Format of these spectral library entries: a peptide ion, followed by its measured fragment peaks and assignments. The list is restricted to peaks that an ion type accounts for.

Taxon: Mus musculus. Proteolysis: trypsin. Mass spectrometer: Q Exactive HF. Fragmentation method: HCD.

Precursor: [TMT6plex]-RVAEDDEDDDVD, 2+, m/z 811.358
102.055 1 imm(E)
215.103 2 y(2)-H2O
231.061 2 int DD
233.113 5 y(2)
342.093 1 int EDD-H2O
346.089 3 int DDD
360.104 2 int EDD
386.271 3 b(1)
458.241 26 b(6)²⁺
468.314 2 b(2)-NH3
475.131 1 int DDED
485.339 1 b(2)
522.762 4 b(7)²⁺
539.349 2 b(3)-NH3
556.377 1 b(3)
580.276 22 b(8)²⁺
628.782 2 b(9)-H2O²⁺
637.789 27 b(9)²⁺
668.394 3 b(4)-NH3
685.420 2 b(4)
686.297 6 b(10)-H2O²⁺
695.303 100 b(10)²⁺
744.836 8 b(11)²⁺
783.418 3 b(5)-NH3
800.447 7 b(5)
802.352 6 prec-H2O²⁺
898.446 3 b(6)-NH3
915.475 6 b(6)
1027.489 1 b(7)-NH3
1044.520 2 b(7)
1159.545 3 b(8)
1274.577 4 b(9)
1372.574 2 b(10)-NH3
1389.599 17 b(10)
Conf.: almost certain, 99%

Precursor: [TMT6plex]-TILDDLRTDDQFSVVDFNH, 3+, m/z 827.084
101.071 10 imm(Q)
110.072 84 imm(H)
120.081 23 imm(F)
156.077 99 y(1)
230.170 46 intact tag
252.109 13 y(2)-H2O
253.093 18 y(2)-NH3
270.120 34 y(2)
331.218 14 b(1)
400.161 14 y(3)-NH3
417.188 18 y(3)
444.302 14 b(2)
515.189 9 y(4)-NH3
532.215 28 y(4)
557.386 11 b(3)
631.283 10 y(5)
636.853 22 b(9)²⁺
672.413 31 b(4)
694.367 72 b(10)²⁺
758.397 17 b(11)²⁺
787.440 100 b(5)
821.407 10 prec-NH3³⁺
831.927 9 b(12)²⁺
866.439 19 b(13)-H2O²⁺
875.447 31 b(13)²⁺
915.974 8 b(14)-H2O²⁺
924.981 25 b(14)²⁺
974.517 23 b(15)²⁺
1032.028 52 b(16)²⁺
1105.563 7 b(17)²⁺
1162.593 40 b(18)²⁺
1387.733 8 b(10)
Conf.: almost certain, 99%

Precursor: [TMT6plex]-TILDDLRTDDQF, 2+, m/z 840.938
101.072 3 imm(Q)
120.081 5 imm(F)
217.083 2 int TD
230.171 24 intact tag
244.093 2 int DQ
270.193 2 int LR
276.135 3 y(2)-H2O
277.118 3 y(2)-NH3
303.224 7 a(1)
331.218 23 b(1)
332.109 2 int TDD
392.146 2 y(3)-NH3
416.308 5 a(2)
426.291 2 b(2)-H2O
444.302 17 b(2)
486.268 9 int DLRT
528.816 6 b(7)²⁺
529.391 2 a(3)
557.387 12 b(3)
636.855 18 b(9)²⁺
672.414 37 b(4)
685.365 3 b(10)-H2O²⁺
694.367 63 b(10)²⁺
758.398 6 b(11)²⁺
764.321 2 y(6)-NH3
769.432 4 b(5)-H2O
781.346 2 y(6)
787.440 100 b(5)
831.932 8 prec-H2O²⁺
832.430 12 prec-NH3²⁺
894.432 87 y(7)
900.525 9 b(6)
1009.459 24 y(8)
1039.596 9 b(7)-NH3
1124.487 7 y(9)
1237.566 11 y(10)
1255.672 2 b(9)-NH3
1350.658 10 y(11)
1370.702 2 b(10)-NH3
Conf.: almost certain, 99%

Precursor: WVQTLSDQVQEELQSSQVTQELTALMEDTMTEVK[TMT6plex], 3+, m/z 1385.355
101.072 7 imm(Q)
159.092 5 imm(W)
212.103 5 int QT-H2O
216.098 3 int QS
228.135 4 int VQ
230.114 10 int QT
230.171 9 intact tag
242.150 3 int LQ
258.109 7 int QE
258.160 5 a(2)
286.155 6 b(2)
286.177 3 int LTA
303.131 3 int QSS
311.171 5 int VQT-H2O
329.182 4 int VQT
359.156 9 int TQE
371.193 5 int ELQ
376.276 100 y(1)
387.152 3 int QEE
402.199 3 int SSQV
414.213 9 b(3)
430.194 3 int SDQV
458.226 3 int ELQS
472.241 4 int TQEL
475.345 57 y(2)
485.235 2 int QVQE
497.251 5 b(4)-H2O
500.235 3 int QEEL
515.261 6 b(4)
586.374 3 y(3)-H2O
600.351 3 a(5)
604.388 27 y(3)
610.336 7 b(5)-H2O
628.346 6 b(5)
697.371 2 b(6)-H2O
705.435 47 y(4)
812.397 3 b(7)-H2O
830.411 4 b(7)
836.478 20 y(5)
937.524 22 y(6)
940.449 4 b(8)-H2O
958.466 6 b(8)
1034.544 4 y(7)-H2O
1039.524 5 b(9)-H2O
1052.551 27 y(7)
1057.536 9 b(9)
1163.583 6 y(8)-H2O
1181.594 35 y(8)
1185.591 4 b(10)
1294.622 5 y(9)-H2O
1312.635 38 y(9)
1407.704 3 y(10)-H2O
1408.714 3 y(10)-H2O 13C
1425.717 22 y(10)
1443.678 3 b(12)
1496.753 11 y(11)
1556.766 2 b(13)
1597.803 10 y(12)
1710.883 3 y(13)
1711.893 3 y(13) 13C
Conf.: almost certain, 99%

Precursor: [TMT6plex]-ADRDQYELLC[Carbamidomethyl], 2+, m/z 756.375
102.055 3 imm(E)
133.043 8 imm(C(cam))
136.076 13 imm(Y)
179.049 60 y(1)
199.180 2 int LL-CO
227.175 2 int LL
230.170 19 intact tag
243.134 2 int EL
273.212 2 a(1)
292.133 28 y(2)
293.113 4 int YE
301.208 3 b(1)
399.700 2 b(5)-NH3²⁺
405.216 2 y(3)
406.197 2 int YEL
408.215 6 b(5)²⁺
416.235 12 b(2)
421.171 2 int QYE
481.232 2 b(6)-NH3²⁺
489.745 7 b(6)²⁺
534.257 2 y(4)
545.262 2 b(7)-H2O²⁺
545.756 4 b(7)-NH3²⁺
554.268 100 b(7)²⁺
572.335 2 b(3)
610.810 86 b(8)²⁺
667.352 44 b(9)²⁺
670.335 5 b(4)-NH3
687.363 15 b(4)
747.370 5 prec-H2O²⁺
747.866 6 prec-NH3²⁺
787.426 2 a(5)
798.395 17 b(5)-NH3
815.419 3 b(5)
950.491 4 a(6)
961.458 8 b(6)-NH3
978.486 5 b(6)
1079.534 9 a(7)
1090.502 18 b(7)-NH3
1096.510 10 y(8)
1107.528 36 b(7)
1192.616 11 a(8)
1203.587 9 b(8)-NH3
1211.533 3 y(9)
1220.613 26 b(8)
1305.700 12 a(9)
1316.661 3 b(9)-NH3
1333.695 12 b(9)
Conf.: almost certain, 99%